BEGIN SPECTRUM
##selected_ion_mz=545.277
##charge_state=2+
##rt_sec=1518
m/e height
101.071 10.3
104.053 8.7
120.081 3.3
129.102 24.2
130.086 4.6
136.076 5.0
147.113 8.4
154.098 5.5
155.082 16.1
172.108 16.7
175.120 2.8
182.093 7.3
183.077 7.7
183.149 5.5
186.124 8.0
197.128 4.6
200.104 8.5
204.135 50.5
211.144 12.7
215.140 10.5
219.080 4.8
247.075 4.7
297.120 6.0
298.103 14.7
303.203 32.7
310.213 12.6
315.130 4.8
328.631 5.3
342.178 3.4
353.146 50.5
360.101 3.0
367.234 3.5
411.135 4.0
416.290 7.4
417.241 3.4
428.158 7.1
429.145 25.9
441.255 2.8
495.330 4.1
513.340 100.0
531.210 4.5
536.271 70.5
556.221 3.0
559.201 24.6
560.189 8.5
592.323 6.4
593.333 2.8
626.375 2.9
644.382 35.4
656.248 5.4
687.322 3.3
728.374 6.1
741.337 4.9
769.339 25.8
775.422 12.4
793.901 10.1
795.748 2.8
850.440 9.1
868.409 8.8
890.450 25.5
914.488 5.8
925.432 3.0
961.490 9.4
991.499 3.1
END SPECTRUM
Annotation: 147.113: y1 +K, 204.135: y2 +G, 303.203: y3 +V, 416.290: y4 +L, 513.340: y5 +P, 644.382: y6 +M, 775.422: y7 +M, 890.450: y8 +D, 961.490: y9 +A, 200.104: b2 +QA, 315.130: b3 +D, 129.102: y1-H2O, 130.086: y1-NH3, 186.124: y2-H2O, 182.093: b2-H2O, 183.077: b2-NH3, 297.120: b3-H2O, 298.103: b3-NH3, 428.158: b4-H2O, 429.145: b4-NH3, 559.201: b5-H2O, 560.189: b5-NH3, 656.248: b6-H2O, 769.339: b7-H2O, 868.409: b8-H2O, 925.432: b9-H2O, 101.071: a1, 172.108: a2, 536.271: precursor-H2O²⁺, 183.149: int. PL-CO, 211.144: int. PL, 219.080: int. DM-CO, 247.075: int. DM, 310.213: int. PLV, 367.234: int. PLVG, 441.255: int. MPLV, 104.053: imm(M)
Proposed peptides:
- QADMMPLVGK (prob. 99%)
Monoisotopic mass: 1088.5358 Da; Bond coverage: 9 of 9; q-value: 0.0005; Neutral mass: 1088.539 Da; Residues whose order the peaks leave open: none

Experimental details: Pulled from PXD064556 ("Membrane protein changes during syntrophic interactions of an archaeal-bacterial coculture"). The study covers Nitratidesulfovibrio vulgaris str. Hildenborough and Methanococcus maripaludis S2. Sample conditions: treatment: monoculture; material: whole cells; medium: CCMA medium, anaerobic, 37 °C; time: stationary phase. Proteolytic enzyme: trypsin. The mass spectrometer used was Orbitrap Exploris 480, with HCD as the fragmentation method.